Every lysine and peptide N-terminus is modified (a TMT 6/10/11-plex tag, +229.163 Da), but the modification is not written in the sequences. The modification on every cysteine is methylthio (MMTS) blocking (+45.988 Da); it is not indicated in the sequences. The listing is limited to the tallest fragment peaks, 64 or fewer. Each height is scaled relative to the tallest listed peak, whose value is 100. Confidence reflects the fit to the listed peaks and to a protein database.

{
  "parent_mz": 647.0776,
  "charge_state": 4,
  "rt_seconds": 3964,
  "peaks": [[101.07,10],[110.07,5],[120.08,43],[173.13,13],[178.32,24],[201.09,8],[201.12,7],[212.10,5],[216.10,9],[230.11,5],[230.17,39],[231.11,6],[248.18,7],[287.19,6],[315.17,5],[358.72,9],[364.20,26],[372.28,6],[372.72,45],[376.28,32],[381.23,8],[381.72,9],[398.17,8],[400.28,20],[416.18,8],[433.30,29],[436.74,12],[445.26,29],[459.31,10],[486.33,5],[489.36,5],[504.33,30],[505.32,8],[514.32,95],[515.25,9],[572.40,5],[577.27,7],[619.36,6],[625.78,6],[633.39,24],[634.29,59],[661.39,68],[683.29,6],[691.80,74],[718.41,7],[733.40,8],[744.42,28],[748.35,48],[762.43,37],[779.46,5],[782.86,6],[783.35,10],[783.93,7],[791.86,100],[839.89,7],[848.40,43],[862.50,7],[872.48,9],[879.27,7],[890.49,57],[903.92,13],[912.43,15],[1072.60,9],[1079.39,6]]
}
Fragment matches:
m/z 101.07: immonium Q
m/z 120.08: immonium F
m/z 173.13: internal LS-28
m/z 201.12: internal LS
m/z 212.10: internal TQ-18
m/z 230.11: internal TQ
m/z 230.17: cleaved tag
m/z 287.19: b(1)
m/z 372.28: a(2)
m/z 376.28: y(1)
m/z 400.28: b(2)
m/z 433.30: y(2)
m/z 436.74: y(6)-17(2+)
m/z 445.26: y(6)(2+)
m/z 486.33: a(3)
m/z 504.33: y(3)
m/z 514.32: b(3)
m/z 577.27: y(8)(2+)
m/z 619.36: y(4)
m/z 625.78: y(9)-17(2+)
m/z 633.39: a(4)
m/z 634.29: y(9)(2+)
m/z 661.39: b(4)
m/z 683.29: y(10)-17(2+)
m/z 691.80: y(10)(2+)
m/z 733.40: y(5)
m/z 744.42: b(5)-18
m/z 748.35: y(11)(2+)
m/z 762.43: b(5)
m/z 782.86: y(12)-18(2+)
m/z 783.35: y(12)-17(2+)
m/z 791.86: y(12)(2+)
m/z 839.89: y(13)-17(2+)
m/z 848.40: y(13)(2+)
m/z 862.50: a(6)
m/z 872.48: b(6)-18
m/z 890.49: b(6)
m/z 903.92: y(14)-17(2+)
m/z 912.43: y(14)(2+)
m/z 1072.60: b(8)-18
Suggested sequence: GINFTQLSIDNCDRNDAGK
Reliability: 99%
Molecular formula: C102[13C]8H179N29[15N]2O36S2
Monoisotopic mass: 2584.2780 Da
Precursor mass error: +1.3 ppm
Intensity explained: 81%
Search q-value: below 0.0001
Protein match: Titin (Ttn, A2ASS6)
Observed mass: 2584.281 Da

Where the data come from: Source species: Mus musculus. Sample details: strain: C57BL/6J; material: quadriceps muscle; extract: TiO2 phosphopeptide enrichment (acetyl-lysine flow-through); sex: male; mixed groups: young, aged, aged + Corylin, pooled reference. Protease for the digest: trypsin. Instrument | Orbitrap Fusion Lumos.